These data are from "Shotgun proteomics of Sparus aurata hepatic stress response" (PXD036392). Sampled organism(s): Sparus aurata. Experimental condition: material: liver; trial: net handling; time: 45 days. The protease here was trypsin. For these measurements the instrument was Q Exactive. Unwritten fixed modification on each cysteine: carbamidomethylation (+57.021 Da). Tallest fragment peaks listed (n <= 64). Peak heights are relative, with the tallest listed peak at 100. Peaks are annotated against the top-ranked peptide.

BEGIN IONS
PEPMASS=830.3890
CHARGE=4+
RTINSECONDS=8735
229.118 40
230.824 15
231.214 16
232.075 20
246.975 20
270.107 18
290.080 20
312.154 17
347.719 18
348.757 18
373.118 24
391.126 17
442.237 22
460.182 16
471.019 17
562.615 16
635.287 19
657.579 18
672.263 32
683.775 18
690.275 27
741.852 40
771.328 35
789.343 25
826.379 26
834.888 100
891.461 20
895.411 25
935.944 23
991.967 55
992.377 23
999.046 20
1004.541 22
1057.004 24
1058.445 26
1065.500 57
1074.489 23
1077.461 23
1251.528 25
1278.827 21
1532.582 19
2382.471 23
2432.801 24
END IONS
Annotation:
834.888,y13++
1065.500,y17++
991.967,y16++
741.852,y12++
229.118,b2+
771.328,b7-H2O+
672.263,b6-H2O+
690.275,b6+
826.379,y13-NH3++
1058.445,b10-H2O+
789.343,b7+
1251.528,y10-NH3+
895.411,y7+
373.118,int(CET-H2O)
290.080,int(CE)
232.075,int(AC)
635.287,y5+
391.126,int(CET)
460.182,b4+
Call: VEACETVADTLFNTVWTLGCRPYMNSQR
Confidence: very likely
Modified residues: only the fixed ones | Formula: C142H220N40O46S3 | Calculated monoisotopic mass: 3317.5268 Da | Error: +0.0 ppm | Intensity explained: 57% | Bonds covered: 10 of 27 | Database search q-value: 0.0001 | Protein match: Group XIIB secretory phospholipase A2-like protein (PLA2G12B, A0A671TP37) | Location: 173-200 | Organism: Sparus aurata